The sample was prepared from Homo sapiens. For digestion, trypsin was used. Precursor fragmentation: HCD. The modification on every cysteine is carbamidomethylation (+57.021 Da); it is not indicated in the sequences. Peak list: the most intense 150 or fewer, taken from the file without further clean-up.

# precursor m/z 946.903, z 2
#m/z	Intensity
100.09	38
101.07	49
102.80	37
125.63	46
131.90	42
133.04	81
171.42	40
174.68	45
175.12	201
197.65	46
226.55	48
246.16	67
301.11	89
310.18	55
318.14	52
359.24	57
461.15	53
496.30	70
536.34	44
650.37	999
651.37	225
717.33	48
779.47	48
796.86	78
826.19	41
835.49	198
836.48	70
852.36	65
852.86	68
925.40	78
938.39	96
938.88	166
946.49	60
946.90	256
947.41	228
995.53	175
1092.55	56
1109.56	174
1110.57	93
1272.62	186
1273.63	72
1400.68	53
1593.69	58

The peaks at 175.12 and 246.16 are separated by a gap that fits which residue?
Observed difference: 71.04. Matching residue: alanine (A). Residue mass: 71.04.

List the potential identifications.
[+43.0058]-EQCCYNCGKPGHLAR
Match confidence: 0.99

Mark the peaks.
175.12 -> y1 +R, 246.16 -> y2 +A, 359.24 -> y3 +L, 496.30 -> y4 +H, 650.37 -> y6 +PG, 835.49 -> y8 +GK, 995.53 -> y9 +C, 1109.56 -> y10 +N, 1272.62 -> y11 +Y, 796.86 -> y13^2 +CC, 301.11 -> b2 +[+43.0058]-EQ, 461.15 -> b3 +C, 1092.55 -> y10-17, 852.36 -> y14-17^2, 938.39 -> precursor-17^2, 946.90 -> precursor^2, 101.07 -> imm. Q, 133.04 -> imm. C(cam), 651.37 -> y6+i, 836.48 -> y8+i, 852.86 -> y14-17^2+i, 938.88 -> precursor-17^2+i, 947.41 -> precursor^2+i, 1110.57 -> y10+i, 1273.63 -> y11+i

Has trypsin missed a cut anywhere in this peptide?
None were missed.

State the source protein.
CCHC-type zinc finger nucleic acid binding protein (CNBP, P62633), residues 95 to 109.

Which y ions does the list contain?
y1, y2, y3, y4, y6, y8, y9, y10, y11 and y13.